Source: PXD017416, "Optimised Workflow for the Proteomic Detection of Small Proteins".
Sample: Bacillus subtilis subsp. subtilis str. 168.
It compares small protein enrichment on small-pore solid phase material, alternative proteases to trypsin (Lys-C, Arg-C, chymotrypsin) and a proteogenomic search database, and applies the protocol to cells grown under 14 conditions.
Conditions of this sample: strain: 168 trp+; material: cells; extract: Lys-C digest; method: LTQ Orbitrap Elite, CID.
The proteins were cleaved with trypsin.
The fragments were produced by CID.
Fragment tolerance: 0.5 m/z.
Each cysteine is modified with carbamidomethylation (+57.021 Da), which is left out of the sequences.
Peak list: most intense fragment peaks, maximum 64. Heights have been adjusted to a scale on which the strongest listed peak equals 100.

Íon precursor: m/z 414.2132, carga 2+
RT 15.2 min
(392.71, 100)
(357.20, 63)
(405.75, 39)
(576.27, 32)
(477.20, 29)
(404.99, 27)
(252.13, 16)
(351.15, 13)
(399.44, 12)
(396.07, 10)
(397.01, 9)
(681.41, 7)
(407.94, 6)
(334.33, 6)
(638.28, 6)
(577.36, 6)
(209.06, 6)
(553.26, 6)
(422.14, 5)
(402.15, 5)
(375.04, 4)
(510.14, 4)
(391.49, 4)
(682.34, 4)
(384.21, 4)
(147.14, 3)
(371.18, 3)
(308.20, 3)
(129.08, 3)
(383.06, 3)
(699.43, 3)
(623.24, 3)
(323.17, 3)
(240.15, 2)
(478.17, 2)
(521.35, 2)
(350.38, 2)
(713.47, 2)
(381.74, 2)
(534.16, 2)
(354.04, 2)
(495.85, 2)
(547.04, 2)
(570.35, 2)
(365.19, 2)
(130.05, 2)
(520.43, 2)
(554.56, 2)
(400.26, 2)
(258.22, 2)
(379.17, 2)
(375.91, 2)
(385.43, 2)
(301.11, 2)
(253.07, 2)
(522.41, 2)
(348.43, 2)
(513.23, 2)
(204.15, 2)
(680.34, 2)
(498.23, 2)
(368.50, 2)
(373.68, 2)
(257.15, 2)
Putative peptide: [Carbamyl]-AHVAMQK - 90%
Modified residues: carbamylation on the N-terminus
Error: -0.1 ppm
Share of listed intensity explained: 43%
Cleavages seen: 6 of 6
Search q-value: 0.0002
Species: Bacillus subtilis
Stretches of unproven order: none
Peak assignments: y1 (147.14), y4 (477.20), y5 (576.27), y6++ (357.20), b2 (252.13), b3 (351.15), b4 (422.14), b5 (553.26), b6 (681.41), y1-H2O (129.08), a3 (323.17), precursor-H2O++ (404.99), y4 M+1 (478.17), y5 M+1 (577.36), b6 M+1 (682.34)